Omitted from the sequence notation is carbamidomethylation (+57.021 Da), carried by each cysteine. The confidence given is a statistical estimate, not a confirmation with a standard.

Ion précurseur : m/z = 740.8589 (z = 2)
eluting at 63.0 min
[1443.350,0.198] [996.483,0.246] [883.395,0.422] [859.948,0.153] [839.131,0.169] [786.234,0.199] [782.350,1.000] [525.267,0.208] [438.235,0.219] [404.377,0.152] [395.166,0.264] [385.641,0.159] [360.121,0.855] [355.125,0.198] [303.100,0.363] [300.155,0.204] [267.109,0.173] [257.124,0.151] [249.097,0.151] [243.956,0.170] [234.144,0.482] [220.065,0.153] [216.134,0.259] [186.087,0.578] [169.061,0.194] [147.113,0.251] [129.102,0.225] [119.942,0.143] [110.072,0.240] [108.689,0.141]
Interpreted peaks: 147.113 y1 +K; 525.267 y5; 782.350 y7 +PC; 883.395 y8 +T; 996.483 y9 +L; 186.087 b2 +GQ; 257.124 b3 +A; 129.102 y1-H2O; 169.061 b2-NH3; 355.125 b4-NH3; 300.155 int ADL
Assignment: GQADLLTPCYSGAK
Posterior probability: 0.99
Mods: only the fixed ones
Formula: C63H101N17O22S
Theoretical neutral mass: 1479.7028 Da
Precursor mass error: +0.3 ppm
Explained intensity: 44%
Cleavages seen: 7 of 13
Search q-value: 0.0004
Species: Sparus aurata
Measured neutral mass: 1479.703 Da

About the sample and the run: Organism: Sparus aurata. enzyme=trypsin. Acquisition was done on Q Exactive.